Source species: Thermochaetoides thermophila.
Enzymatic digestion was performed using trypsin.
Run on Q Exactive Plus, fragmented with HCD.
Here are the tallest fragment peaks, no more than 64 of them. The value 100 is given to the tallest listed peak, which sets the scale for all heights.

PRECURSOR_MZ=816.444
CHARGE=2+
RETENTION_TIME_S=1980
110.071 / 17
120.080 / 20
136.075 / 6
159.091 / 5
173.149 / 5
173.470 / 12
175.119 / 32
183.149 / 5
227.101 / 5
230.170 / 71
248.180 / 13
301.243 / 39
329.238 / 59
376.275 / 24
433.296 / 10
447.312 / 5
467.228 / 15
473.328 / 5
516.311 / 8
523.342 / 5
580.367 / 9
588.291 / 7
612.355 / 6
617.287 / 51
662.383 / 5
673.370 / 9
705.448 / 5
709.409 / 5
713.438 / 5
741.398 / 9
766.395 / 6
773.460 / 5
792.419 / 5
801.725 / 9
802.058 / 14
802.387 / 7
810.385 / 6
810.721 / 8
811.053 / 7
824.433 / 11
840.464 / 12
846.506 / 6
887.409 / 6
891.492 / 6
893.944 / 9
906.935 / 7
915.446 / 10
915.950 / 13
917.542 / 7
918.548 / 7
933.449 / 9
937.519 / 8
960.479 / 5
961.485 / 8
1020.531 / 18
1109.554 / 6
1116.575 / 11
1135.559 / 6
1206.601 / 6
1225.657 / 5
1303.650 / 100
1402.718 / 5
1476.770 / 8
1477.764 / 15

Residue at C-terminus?
That is arginine (R).

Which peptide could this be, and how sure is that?
1) [+229.1629]-VPADEVFEVLER (prob. 0.99)

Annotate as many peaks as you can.
ion	m/z
imm F	120.080
y1	175.119
tag ion	230.170
a1	301.243
b1	329.238
y4	516.311
b4	612.355
b5	741.398
y6	792.419
b6	840.464
y7	891.492
y8	1020.531
b8	1116.575
y9	1135.559
y10	1206.601
y11	1303.650